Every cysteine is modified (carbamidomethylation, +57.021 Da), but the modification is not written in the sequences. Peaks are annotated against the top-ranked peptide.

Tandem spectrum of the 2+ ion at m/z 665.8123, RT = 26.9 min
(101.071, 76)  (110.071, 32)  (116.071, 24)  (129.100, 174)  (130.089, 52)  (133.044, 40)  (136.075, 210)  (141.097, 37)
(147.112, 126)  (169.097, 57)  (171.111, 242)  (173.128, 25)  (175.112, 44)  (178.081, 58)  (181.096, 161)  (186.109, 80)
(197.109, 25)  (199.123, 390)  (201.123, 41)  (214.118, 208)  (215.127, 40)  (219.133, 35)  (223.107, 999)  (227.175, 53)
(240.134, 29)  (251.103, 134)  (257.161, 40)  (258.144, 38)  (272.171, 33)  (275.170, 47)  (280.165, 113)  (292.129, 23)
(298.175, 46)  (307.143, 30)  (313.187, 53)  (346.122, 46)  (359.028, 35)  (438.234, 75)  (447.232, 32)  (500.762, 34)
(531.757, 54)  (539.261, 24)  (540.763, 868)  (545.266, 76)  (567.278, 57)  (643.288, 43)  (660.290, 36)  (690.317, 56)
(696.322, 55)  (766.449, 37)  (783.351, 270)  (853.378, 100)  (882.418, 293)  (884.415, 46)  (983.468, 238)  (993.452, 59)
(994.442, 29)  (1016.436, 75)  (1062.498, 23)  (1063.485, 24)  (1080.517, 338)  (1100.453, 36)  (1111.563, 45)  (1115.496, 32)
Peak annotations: 147.112: y1; 275.170: y2; 438.234: y3; 567.278: y4; 696.322: y5; 783.351: y6; 882.418: y7; 983.468: y8; 1080.517: y9; 540.763: y9++; 251.103: b2; 129.100: y1-H2O; 257.161: y2-H2O; 258.144: y2-NH3; 1062.498: y9-H2O; 1063.485: y9-NH3; 531.757: y9-H2O++; 223.107: a2; 173.128: int(TV-CO); 201.123: int(TV); 280.165: int(PTV-H2O); 292.129: int(YQ); 298.175: int(PTV); 346.122: int(SEE); 643.288: int(PTVSEE); 101.071: imm. Q; 136.075: imm. Y
Proposed sequence: SYPTVSEEYQK
Posterior probability: 0.99
Other contenders: n/a
Mods: none | Chemical formula: C59H87N13O22 | Calculated monoisotopic mass: 1329.6089 Da | Error: +0.9 ppm | Explained intensity: 64% | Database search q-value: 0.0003 | Residues the ladder does not order: S1-Y2

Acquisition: The analysed material came from Musa AAB Group. Fruit pulp proteomes of two plantain banana cultivars were followed from bunch emergence to maturity to study starch and sugar synthesis and breakdown. Five plants per cultivar were sampled repeatedly, one fruit per plant, at successive weeks after bunch emergence (6 to 12 weeks analysed by proteomics), combined with metabolite quantification and flux modelling. Lyophilized fruit pulp; phenol extraction with ammonium acetate precipitation; 20 µg protein trypsin digested, C18 spin column cleanup; Ultimate 3000 UPLC with Q Exactive Orbitrap; label-free quantification in Progenesis with Mascot search. The sample: material: fruit pulp; extract: phenol extraction, ammonium acetate precipitation, tryptic digest. The enzyme used for digestion was trypsin. Instrument = Q Exactive.